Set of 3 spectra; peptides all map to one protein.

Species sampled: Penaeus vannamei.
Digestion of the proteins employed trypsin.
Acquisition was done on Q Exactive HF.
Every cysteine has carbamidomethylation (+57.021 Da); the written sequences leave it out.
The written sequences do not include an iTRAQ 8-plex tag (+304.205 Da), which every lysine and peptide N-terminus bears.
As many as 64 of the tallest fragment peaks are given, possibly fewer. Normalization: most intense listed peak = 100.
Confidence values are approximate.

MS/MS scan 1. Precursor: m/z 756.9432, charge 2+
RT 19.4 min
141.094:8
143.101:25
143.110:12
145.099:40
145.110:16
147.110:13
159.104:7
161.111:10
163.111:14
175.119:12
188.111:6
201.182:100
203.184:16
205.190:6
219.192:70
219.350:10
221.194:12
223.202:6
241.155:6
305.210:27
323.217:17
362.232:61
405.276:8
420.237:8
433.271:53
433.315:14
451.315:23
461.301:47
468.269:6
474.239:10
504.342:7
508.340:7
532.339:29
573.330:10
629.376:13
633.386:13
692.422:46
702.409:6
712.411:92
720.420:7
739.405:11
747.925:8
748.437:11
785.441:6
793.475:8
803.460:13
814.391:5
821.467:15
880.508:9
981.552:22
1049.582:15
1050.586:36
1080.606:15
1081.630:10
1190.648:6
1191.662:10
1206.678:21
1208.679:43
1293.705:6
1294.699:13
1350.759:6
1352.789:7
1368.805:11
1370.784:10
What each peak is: whole tag (305.210) | a1 (405.276) | b1 (433.271) | y1 (451.315) | a2 (504.342) | y2 (508.340) | b2 (532.339) | b3 (633.386) | y4 (692.422) | b4-H2O (702.409) | b4 (720.420) | precursor-NH3(2+) (748.437) | y5 (793.475) | b5-H2O (803.460) | b5 (821.467) | y6 (880.508) | y7 (981.552)
Assignment: QVTSTPSGK - 0.99

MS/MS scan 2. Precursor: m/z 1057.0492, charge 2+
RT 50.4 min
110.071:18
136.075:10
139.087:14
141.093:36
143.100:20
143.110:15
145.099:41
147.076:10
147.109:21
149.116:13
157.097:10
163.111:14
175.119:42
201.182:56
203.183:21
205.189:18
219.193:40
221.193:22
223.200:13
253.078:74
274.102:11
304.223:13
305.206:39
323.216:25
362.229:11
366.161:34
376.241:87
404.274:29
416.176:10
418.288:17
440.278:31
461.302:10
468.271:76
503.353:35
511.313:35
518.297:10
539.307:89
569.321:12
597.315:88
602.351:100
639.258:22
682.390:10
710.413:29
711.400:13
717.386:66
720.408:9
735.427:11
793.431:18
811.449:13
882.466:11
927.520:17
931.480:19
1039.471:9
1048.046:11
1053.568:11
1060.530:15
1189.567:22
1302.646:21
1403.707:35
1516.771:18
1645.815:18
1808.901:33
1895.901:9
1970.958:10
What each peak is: Imm-Y (136.075) | y1 (175.119) | a1 (440.278) | b1 (468.271) | a2 (569.321) | b2 (597.315) | y6 (602.351) | b3 (710.413) | y7 (717.386) | b4-H2O (793.431) | b4 (811.449) | y9 (931.480) | precursor-H2O(2+) (1048.046) | b6 (1053.568) | y10 (1060.530) | y11 (1189.567) | y12 (1302.646) | y13 (1403.707) | y14 (1516.771) | y15 (1645.815)
Assignment: YEITLEEVDDVGVATR - 0.99

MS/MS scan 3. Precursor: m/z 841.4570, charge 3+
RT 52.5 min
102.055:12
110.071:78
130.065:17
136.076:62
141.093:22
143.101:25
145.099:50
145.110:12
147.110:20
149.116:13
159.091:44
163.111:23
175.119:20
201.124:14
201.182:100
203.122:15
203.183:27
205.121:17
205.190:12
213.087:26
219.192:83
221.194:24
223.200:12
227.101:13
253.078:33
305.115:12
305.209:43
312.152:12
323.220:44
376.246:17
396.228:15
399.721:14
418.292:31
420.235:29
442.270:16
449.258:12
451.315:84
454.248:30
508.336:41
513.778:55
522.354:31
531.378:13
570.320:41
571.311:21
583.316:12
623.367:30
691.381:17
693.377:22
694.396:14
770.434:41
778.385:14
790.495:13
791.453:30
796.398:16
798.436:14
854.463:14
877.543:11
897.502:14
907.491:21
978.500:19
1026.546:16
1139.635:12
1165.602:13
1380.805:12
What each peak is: Imm-E (102.055) | Imm-H (110.071) | Imm-Y (136.076) | whole tag (305.209) | b4(2+) (399.721) | b1 (442.270) | b5(2+) (449.258) | y1 (451.315) | y5(2+) (454.248) | y2 (508.336) | b6(2+) (513.778) | b7(2+) (570.320) | b2 (571.311) | y3 (623.367) | b9(2+) (691.381) | y4 (770.434) | b4 (798.436) | b5 (897.502) | y5 (907.491) | b6 (1026.546) | b7 (1139.635)
Assignment: HENIVELLEAYHFDGK - 0.99

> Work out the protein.
Putative serine/threonine-protein kinase 10 isoform X1 (C7M84_021465, A0A423S9N9).

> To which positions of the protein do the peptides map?
HENIVELLEAYHFDGK (89-104), QVTSTPSGK (455-463), YEITLEEVDDVGVATR (692-707).

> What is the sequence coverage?
In residues: 41 of 1419, or 3%.